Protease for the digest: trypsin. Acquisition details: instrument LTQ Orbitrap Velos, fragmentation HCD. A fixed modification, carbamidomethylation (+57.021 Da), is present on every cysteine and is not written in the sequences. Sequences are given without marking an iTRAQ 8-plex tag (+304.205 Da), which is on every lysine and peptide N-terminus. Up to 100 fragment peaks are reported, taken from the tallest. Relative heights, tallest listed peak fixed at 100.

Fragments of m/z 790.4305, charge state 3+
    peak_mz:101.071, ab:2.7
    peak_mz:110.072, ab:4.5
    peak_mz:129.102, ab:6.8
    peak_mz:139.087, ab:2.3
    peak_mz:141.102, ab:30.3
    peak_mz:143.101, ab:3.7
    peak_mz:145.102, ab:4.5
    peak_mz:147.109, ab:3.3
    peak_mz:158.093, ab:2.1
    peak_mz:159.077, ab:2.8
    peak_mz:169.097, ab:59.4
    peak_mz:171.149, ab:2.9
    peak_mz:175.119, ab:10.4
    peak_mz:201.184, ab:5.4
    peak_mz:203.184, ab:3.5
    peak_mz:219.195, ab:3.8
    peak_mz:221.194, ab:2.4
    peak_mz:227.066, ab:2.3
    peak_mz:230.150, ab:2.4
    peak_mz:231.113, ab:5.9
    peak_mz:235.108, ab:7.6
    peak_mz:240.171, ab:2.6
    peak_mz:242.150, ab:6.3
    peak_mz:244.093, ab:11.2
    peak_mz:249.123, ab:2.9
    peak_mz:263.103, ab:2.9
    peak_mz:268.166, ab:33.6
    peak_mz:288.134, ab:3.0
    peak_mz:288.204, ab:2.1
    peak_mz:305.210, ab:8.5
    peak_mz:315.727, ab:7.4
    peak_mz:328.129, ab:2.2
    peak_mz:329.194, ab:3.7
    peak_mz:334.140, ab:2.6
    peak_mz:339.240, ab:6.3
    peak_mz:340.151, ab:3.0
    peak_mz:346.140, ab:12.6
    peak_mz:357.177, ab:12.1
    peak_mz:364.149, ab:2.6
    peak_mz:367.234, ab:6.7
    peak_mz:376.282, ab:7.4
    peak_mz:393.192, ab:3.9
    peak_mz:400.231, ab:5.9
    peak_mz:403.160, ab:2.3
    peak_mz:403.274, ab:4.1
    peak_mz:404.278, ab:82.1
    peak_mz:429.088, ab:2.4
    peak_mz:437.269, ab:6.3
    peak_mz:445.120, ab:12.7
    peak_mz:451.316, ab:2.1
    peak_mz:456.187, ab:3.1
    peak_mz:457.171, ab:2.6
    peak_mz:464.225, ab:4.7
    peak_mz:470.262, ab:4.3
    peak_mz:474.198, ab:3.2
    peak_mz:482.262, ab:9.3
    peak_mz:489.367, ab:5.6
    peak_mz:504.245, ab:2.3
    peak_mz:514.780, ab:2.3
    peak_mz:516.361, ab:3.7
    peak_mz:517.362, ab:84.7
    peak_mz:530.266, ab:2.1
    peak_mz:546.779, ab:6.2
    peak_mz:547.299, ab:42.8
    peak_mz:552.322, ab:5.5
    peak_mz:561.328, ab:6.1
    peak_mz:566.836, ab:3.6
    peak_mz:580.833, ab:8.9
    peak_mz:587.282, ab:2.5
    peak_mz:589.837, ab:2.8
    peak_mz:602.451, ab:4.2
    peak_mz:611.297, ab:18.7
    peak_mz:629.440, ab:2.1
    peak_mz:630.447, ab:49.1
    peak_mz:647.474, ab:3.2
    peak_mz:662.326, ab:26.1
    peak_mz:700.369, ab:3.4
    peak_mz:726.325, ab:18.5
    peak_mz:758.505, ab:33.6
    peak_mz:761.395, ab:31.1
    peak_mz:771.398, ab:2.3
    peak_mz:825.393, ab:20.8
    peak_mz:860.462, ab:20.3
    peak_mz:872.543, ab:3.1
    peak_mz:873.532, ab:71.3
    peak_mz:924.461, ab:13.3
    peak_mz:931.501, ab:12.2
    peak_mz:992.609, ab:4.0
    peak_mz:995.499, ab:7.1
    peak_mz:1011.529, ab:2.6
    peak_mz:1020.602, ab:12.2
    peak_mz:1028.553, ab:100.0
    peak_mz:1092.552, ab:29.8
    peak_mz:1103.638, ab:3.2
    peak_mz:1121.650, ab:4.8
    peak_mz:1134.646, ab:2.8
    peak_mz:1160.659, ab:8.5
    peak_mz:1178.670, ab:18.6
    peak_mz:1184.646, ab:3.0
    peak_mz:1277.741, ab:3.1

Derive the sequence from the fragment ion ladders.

A precursor at m/z 790.4305 with charge 3+ means a neutral mass of 2368.270 Da.

We read the y series from the C-terminus, starting from water plus a proton (19.018):
y1 175.119: +156.101 = R
y3 393.192: +218.073 = a gap consistent with A + M(+15.99), or M + S
y4 464.225: +71.033 = A
y5 611.297: +147.072 = F
y6 726.325: +115.028 = D
y7 825.393: +99.068 = V
y8 924.461: +99.068 = V
y9 995.499: +71.038 = A
y10 1092.552: +97.053 = P
Final y -> MH+: 1276.72 = an unassigned stretch

b ladder (N-terminus first), start = proton (1.007):
b1 404.278: +403.271 = V with the terminal +304.21
b2 517.362: +113.084 = L/I
b3 630.447: +113.085 = L/I
b4 758.505: +128.058 = Q
b5 873.532: +115.027 = D
b6 1020.602: +147.070 = F
b7 1121.650: +101.048 = T
b8 1178.670: +57.020 = G
b9 1277.741: +99.071 = V

So far the sequence reads VLLQDFTGVPAVVDFA[218.073 Da]R, with masses in place of the unread parts. Each L may be isoleucine.

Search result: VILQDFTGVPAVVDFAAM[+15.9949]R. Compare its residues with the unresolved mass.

- AM[+15.9949]: calculated 218.073, observed 218.073
Whole peptide: calculated 2368.277 Da, measured 2368.270.

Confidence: firm, 99%
Ions assigned: 1028.553 -> y10-CH4SO; 517.362 -> b2; 404.278 -> b1; 873.532 -> b5; 169.097 -> PA internal; 630.447 -> b3; 547.299 -> y5-CH4SO; 268.166 -> VPA internal; 758.505 -> b4; 761.395 -> y7-CH4SO; 141.102 -> PA-CO internal; 1092.552 -> y10; 662.326 -> y6-CH4SO; 825.393 -> y7; 860.462 -> y8-CH4SO; 611.297 -> y5; 1178.670 -> b8; 726.325 -> y6; 924.461 -> y8; 346.140 -> DFT-H2O internal; 931.501 -> y9-CH4SO; 1020.602 -> b6; 357.177 -> LQD internal; 244.093 -> QD internal; 175.119 -> y1; 482.262 -> PAVVD internal; 1160.659 -> b8-H2O; 305.210 -> whole tag; 235.108 -> DF-CO internal; 376.282 -> a1; 995.499 -> y9; 367.234 -> VPAV internal; 242.150 -> LQ internal; 546.779 -> y10^2+; 231.113 -> FT-H2O internal; 400.231 -> y4-CH4SO; 489.367 -> a2; 1121.650 -> b7; 464.225 -> y4; 470.262 -> ILQD internal; 602.451 -> a3; 992.609 -> a6; 393.192 -> y3; 329.194 -> y3-CH4SO; 1103.638 -> b7-H2O; 1277.741 -> b9; 1184.646 -> y12-CH4SO; 249.123 -> FT internal; 263.103 -> DF internal; 159.077 -> TG internal; 101.071 -> immonium Q; 334.140 -> DFA internal; 364.149 -> DFT internal; 504.245 -> LQDF internal; 514.780 -> y10-CH4SO^2+; 158.093 -> y1-NH3